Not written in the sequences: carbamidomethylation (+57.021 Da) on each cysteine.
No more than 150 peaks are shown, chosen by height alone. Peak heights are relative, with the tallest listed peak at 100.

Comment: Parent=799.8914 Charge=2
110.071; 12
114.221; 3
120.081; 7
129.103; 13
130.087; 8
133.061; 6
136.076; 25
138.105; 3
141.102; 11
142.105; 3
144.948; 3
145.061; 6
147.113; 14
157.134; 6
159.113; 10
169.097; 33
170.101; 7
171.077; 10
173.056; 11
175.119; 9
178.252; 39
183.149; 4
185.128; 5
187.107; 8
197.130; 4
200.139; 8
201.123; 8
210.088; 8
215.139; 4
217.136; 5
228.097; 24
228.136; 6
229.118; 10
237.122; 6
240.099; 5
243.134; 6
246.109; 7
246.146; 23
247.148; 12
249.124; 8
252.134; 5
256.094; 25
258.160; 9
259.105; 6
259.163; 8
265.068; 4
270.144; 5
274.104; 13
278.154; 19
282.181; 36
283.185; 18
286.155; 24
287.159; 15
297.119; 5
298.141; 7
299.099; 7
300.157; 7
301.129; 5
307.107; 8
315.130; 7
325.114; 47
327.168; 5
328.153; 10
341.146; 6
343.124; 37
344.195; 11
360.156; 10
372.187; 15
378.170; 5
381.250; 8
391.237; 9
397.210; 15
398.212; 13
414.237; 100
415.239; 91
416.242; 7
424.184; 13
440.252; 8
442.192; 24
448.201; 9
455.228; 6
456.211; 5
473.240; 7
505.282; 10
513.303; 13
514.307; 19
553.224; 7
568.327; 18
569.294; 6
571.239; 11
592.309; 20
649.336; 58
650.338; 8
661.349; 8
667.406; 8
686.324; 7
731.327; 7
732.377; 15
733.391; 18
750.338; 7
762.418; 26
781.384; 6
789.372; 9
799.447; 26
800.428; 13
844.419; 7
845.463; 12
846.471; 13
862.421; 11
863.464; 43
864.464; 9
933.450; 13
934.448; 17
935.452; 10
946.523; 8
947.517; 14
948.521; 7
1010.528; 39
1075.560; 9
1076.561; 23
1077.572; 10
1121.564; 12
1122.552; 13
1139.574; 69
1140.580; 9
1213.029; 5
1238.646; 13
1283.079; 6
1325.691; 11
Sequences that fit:
  DGTSVEFTIGSNIMK (prob. 0.99)
Mods: none; Molecular formula: C68H111N17O25S; From protein: Copper amine oxidase-like protein (Moth_2343, Q2RG10); Protein's organism: Moorella thermoacetica; Residues whose order the peaks leave open: D1-G2
Annotation: imm(F) 120.081 | y1-H2O 129.103 | y1-NH3 130.087 | a2 145.061 | y1 147.113 | b2 173.056 | a3 246.109 | b3-H2O 256.094 | int. GSN 259.105 | b3 274.104 | y2 278.154 | b4-H2O 343.124 | int. IGSN 372.187 | y3 391.237 | b5-H2O 442.192 | y4 505.282 | b6-H2O 571.239 | y5 592.309 | y6 649.336 | y6 isotope 650.338 | y7 762.418 | y8-H2O 845.463 | y8-H2O isotope 846.471 | y8 863.464 | y8 isotope 864.464 | y9 1010.528 | y10-H2O 1121.564 | y10-NH3 1122.552 | y10 1139.574 | y10 isotope 1140.580 | y11 1238.646 | y12 1325.691

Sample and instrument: This sample is of Moorella thermoacetica ATCC 39073 origin. Conditions of this sample: strain: ATCC 39073. Protein cleavage by trypsin. For these measurements the instrument was Orbitrap Fusion Lumos and fragmentation was done by HCD.